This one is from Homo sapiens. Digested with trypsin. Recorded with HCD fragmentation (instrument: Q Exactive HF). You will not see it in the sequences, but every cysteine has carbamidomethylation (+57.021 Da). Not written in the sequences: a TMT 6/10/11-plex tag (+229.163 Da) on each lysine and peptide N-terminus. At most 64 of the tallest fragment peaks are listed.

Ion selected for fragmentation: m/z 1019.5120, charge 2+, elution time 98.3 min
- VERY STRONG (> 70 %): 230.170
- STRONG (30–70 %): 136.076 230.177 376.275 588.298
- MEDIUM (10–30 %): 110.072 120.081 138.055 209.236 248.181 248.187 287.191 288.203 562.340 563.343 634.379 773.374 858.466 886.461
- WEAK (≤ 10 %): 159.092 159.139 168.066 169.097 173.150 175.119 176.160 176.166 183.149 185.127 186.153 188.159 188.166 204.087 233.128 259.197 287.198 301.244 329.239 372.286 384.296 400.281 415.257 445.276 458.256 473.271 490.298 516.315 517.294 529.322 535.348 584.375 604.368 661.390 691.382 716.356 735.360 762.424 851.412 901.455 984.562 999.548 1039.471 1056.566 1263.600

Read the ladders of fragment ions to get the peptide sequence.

Since the precursor at m/z 1019.5120 has charge 2+, its neutral mass is 2037.009 Da.

We read the y series from the C-terminus, starting from water plus a proton (19.018):
y1 376.275: +357.257 = K(+229.16)
y? 562.340: +186.065 = a gap that fits W, or A + D, or E + G (order open)
y? 691.382: +129.042 = E
y? 851.412: +160.030 = C(+57.02)
y? 1039.471: +188.059 = a gap that fits G + M (order open)
The last y ion falls 998.55 short of MH+, which corresponds to residues not identified by this step

From the N-terminus, the b series, with one proton (1.007) as its origin:
b1 287.191: +286.184 = G with the terminal +229.16
b2 473.271: +186.080 = W
b3 588.298: +115.027 = D
b4 716.356: +128.058 = Q
b5 773.374: +57.018 = G
b6 886.461: +113.087 = L/I
b7 999.548: +113.087 = L/I
b8 1056.566: +57.018 = G

b 1056.566 plus y 851.412 differs from the neutral mass plus two protons by 131.05 = M

These singly charged ions give only part of the sequence: GWDQGLLGMCE<gap 186.065>K. Leu and Ile weigh the same, so both are written L.

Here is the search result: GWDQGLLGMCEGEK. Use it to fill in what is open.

186.065 = GE (calculated 186.064)
Total: 2037.007 Da calculated, 2037.009 Da from the precursor.

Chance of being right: 99%
Peak identities: [(159.092, "imm. W"), (230.170, "cleaved tag"), (259.197, "a1"), (287.191, "b1"), (376.275, "y1"), (445.276, "a2"), (473.271, "b2"), (562.340, "y3"), (588.298, "b3"), (691.382, "y4"), (716.356, "b4"), (773.374, "b5"), (851.412, "y5"), (858.466, "a6"), (886.461, "b6"), (999.548, "b7"), (1039.471, "y7"), (1056.566, "b8")]